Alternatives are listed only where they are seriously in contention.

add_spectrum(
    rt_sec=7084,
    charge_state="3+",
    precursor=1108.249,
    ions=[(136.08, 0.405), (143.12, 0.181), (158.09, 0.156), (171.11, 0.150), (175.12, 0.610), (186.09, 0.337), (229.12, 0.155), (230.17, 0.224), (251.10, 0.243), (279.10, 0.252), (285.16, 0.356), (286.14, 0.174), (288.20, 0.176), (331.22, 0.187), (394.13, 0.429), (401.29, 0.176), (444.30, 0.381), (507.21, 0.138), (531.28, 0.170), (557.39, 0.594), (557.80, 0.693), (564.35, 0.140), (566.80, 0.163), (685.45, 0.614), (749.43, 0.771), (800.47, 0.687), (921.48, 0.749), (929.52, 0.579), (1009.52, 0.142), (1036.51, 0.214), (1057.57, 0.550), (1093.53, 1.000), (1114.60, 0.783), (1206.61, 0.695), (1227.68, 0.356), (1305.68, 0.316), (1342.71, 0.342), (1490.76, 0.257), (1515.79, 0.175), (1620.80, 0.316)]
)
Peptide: (tmt)-TLLQDEQGIDYDLVNAVLGDGDANYLLR (prob. 90%)
Modifications: a TMT 6/10/11-plex tag on the N-terminus | Elemental formula: C143[13C]4H233N36[15N]O50 | Calculated mass: 3321.6932 Da | Share of listed intensity explained: 91%
What each peak is:
1093.53  y10
1114.60  b8
749.43  y6
921.48  y8
1206.61  y11
800.47  b5
685.45  b4
175.12  y1
557.39  b3
929.52  b6
1057.57  b7
394.13  internal DYD
136.08  Y immonium
444.30  b2
1227.68  b9
285.16  internal VNA
1342.71  b10
186.09  internal QG
1620.80  b12
1305.68  y12
1490.76  y14
279.10  internal DY
251.10  internal DY-CO
230.17  intact tag
1036.51  y9
331.22  b1
143.12  internal GI-CO
288.20  y2
401.29  y3
286.14  internal GID
158.09  y1-NH3
229.12  internal ID
171.11  internal GI
564.35  y4
507.21  internal IDYD

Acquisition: The specimen is from Synechococcus elongatus PCC 7942 = FACHB-805. Sample conditions: strain: PCC 7942; method: TMT labelling, nanoLC-MS/MS Q Exactive HF-X, HCD DDA; mixed conditions: uninduced, 2 h induced, 4 h induced degron system (3 replicates each). The sample was digested using trypsin.